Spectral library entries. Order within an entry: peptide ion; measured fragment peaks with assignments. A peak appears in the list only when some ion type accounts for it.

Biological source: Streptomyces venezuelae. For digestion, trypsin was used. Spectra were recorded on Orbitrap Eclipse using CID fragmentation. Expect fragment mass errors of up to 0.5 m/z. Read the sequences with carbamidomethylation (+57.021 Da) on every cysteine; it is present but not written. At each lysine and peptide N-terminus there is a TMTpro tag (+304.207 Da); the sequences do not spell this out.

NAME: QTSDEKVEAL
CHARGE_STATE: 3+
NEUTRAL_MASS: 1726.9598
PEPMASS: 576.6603
Product m/z,height,Ion
203.23,11,y2+
332.24,18,y3+
431.26,10,y4+
433.33,19,b1+
534.38,5,b2+
649.48,45,b6++
698.98,100,b7++
763.54,84,b8++
799.05,23,b9++
ID confidence: 99%

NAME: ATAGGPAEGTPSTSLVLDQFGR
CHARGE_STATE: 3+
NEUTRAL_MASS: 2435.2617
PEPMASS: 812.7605
Product m/z,height,Ion
379.28,21,y3+
380.33,24,b6++
507.34,17,y4+
548.39,11,b3+
559.49,93,b10++
598.85,16,b11-H2O++
605.40,9,b4+
622.41,69,y5+
623.37,17,y5+ iso1
642.48,13,b12-H2O++
651.66,13,b12++ or y12-H2O++
660.42,80,y12++
662.51,46,b5+
663.42,8,b5+ iso1
693.11,27,b13-H2O++
710.85,8,y13++
730.48,10,y14-H2O++
735.47,53,y6+
739.63,16,y14++
793.15,41,b15-H2O++
795.17,28,y15-H2O++
830.64,22,b7+ or y16-H2O++
834.54,35,y7+
835.59,12,y7+ iso1
842.62,21,b16-H2O++
851.75,100,b16++
899.12,18,b17-H2O++
908.24,59,b17++
947.69,14,y8+
956.40,8,b18-H2O++
959.61,29,b8+
960.56,9,b8+ iso1
1016.60,12,b9+
1029.78,9,b19++
1034.77,16,y9+
1035.77,8,y9+ iso1
1103.41,71,b20++
1117.66,91,b10+
1118.71,40,b10+ iso1
1131.85,17,b21++
1222.75,13,y11+
1302.78,7,y12-NH3+
1319.79,79,y12+
1320.85,54,y12+ iso1
1459.85,9,y14-H2O+
1477.87,9,y14+
ID confidence: 99%